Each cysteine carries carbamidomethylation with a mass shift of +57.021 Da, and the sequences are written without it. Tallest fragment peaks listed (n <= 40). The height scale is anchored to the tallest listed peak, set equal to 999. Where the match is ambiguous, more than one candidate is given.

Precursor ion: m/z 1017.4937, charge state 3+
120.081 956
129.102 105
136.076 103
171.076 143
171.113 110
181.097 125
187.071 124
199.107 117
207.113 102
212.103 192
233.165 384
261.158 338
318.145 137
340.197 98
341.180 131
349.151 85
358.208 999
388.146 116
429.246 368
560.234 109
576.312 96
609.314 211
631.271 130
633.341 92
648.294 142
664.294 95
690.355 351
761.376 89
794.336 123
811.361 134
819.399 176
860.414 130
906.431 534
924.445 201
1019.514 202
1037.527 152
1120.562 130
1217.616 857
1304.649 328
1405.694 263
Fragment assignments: y3 +PNK = 358.208, y4 +A = 429.246, y5 +F = 576.312, y6 +G = 633.341, y7 +G = 690.355, y8 +E = 819.399, y9 +S = 906.431, y10 +L = 1019.514, y11 +T = 1120.562, y12 +P = 1217.616, y12++ = 609.314, y13 +S = 1304.649, y14 +T = 1405.694, b2 +FL = 261.158, b6 = 648.294, b7 +Y = 811.361, b8 +L = 924.445, b9 +L = 1037.527, y1-H2O = 129.102, y3-H2O = 340.197, y3-NH3 = 341.180, b5-NH3 = 560.234, b6-NH3 = 631.271, b7-NH3 = 794.336, a2 = 233.165, int LG = 171.113, int PT-H2O = 181.097, int GE = 187.071, int PT = 199.107, int PN = 212.103, int NAY = 349.151, int SDNA = 388.146, Imm-F = 120.081, Imm-Y = 136.076
Suggested sequence: FLSDNAYLLGESTSFTSPTLSEGGFAPNK - 0.99
Modified residues: none
Formula: C137H204N32O47
Precursor mass error: +1.2 ppm
Cleavages seen: 17 of 28
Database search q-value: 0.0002
Organism: Chlorella vulgaris
Neutral mass: 3049.459 Da

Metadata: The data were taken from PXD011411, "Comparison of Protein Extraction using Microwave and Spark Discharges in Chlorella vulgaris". Derived from Chlorella vulgaris. Conditions of this sample: material: whole cells; treatment: spark discharge; extract: pellet; time: directly processed. Digestion protease: trypsin. Which instrument and fragmentation? Q Exactive and HCD.